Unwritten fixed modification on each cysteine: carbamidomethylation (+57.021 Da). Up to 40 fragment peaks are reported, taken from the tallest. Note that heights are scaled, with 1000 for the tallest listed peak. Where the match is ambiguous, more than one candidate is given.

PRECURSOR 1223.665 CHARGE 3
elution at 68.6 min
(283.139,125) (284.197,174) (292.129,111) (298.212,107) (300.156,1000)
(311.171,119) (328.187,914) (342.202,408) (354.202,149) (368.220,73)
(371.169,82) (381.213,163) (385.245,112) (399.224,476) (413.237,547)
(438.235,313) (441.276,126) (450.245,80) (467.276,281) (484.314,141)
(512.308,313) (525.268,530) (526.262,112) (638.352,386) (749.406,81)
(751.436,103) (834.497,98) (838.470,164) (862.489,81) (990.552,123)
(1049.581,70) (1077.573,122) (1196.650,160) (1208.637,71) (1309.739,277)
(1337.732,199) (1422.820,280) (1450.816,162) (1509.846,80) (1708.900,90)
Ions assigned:
- internal-PGQ, 283.14
- internal-SGF, 292.13
- internal-LAI, 298.21
- internal-DLA, 300.16
- internal-PVN, 311.17
- b3, 328.19
- internal-LDL, 342.20
- internal-QNQ, 371.17
- y3, 381.21
- internal-LDLA, 413.24
- y4, 438.24
- b4, 441.28
- internal-PVNR, 467.28
- a5, 484.31
- b5, 512.31
- y5, 525.27
- y6, 638.35
- y7, 751.44
- y8, 838.47
- y11, 1208.64
Plausible peptides:
#1 VLDLAIPVNRPGQIQSFLLSGNQNQQSILSGFSK (45%)
#2 VLDLAIPVNRPGQLQSFLLSGNQNQQSILSGFSK (45%)
The sequence fits with Ile and with Leu.
Measured neutral mass: 3667.973 Da

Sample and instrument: Enzymatic digestion was performed using trypsin. Peptides were fragmented with HCD.